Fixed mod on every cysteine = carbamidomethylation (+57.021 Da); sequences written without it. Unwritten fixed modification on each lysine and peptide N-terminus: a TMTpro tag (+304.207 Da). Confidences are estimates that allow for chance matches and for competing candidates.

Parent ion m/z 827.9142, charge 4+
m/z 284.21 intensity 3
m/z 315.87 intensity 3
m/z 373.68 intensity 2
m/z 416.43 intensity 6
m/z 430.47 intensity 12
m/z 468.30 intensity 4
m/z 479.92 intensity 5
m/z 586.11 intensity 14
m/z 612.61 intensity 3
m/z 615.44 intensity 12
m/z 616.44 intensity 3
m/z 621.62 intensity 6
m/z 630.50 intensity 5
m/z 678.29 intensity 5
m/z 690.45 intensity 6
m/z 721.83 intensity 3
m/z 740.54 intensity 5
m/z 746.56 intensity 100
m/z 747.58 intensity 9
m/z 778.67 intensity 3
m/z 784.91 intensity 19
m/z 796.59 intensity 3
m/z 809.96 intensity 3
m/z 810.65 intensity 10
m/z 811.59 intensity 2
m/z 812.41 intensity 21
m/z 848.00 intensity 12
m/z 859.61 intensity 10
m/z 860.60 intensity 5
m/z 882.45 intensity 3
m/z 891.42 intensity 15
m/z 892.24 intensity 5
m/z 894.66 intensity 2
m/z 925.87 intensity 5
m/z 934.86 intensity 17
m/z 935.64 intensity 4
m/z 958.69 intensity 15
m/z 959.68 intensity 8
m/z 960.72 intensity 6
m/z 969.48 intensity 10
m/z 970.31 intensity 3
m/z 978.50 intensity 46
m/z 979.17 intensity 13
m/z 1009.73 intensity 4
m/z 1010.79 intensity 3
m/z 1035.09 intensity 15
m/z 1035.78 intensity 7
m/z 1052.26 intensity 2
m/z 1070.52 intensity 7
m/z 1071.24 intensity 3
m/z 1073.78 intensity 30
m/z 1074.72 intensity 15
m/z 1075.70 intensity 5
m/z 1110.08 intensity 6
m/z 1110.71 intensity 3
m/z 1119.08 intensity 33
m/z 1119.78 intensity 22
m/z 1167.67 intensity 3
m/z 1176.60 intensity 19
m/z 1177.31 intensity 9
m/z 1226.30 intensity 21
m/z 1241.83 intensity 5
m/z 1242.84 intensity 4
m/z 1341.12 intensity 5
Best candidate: YM[Oxidation]MIVDPAISSSGPAGSYRPYDEGLRR
Conf.: 55%
Also possible: YMM[Oxidation]IVDPAISSSGPAGSYRPYDEGLRR (confidence 30%)
Source protein: Lysosomal alpha-glucosidase (GAA, P10253); Residues: 438-464
Peak assignments for the leading candidate: {"315.87": "y5(2+)", "430.47": "b4(2+)", "468.30": "b1", "586.11": "b7(2+)", "612.61": "y5-H2O", "615.44": "b2", "616.44": "b2 M+1", "630.50": "y5", "746.56": "b3", "747.58": "b3 M+1", "859.61": "b4", "860.60": "b4 M+1", "891.42": "y16(2+)", "934.86": "y17(2+)", "958.69": "b5", "959.68": "b5 M+1", "1073.78": "b6", "1241.83": "b8", "1242.84": "b8 M+1"}

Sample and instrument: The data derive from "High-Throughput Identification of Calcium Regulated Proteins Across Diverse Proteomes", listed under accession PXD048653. Sample origin: Homo sapiens. Sample conditions: strain: HEK293T; material: cell lysate, soluble fraction after heating; treatment: thermal gradient 42-62 °C (PISA). The digestion used trypsin. Run on Orbitrap Eclipse, fragmented with CID. MS2 resolution: low (0.5 m/z tolerance).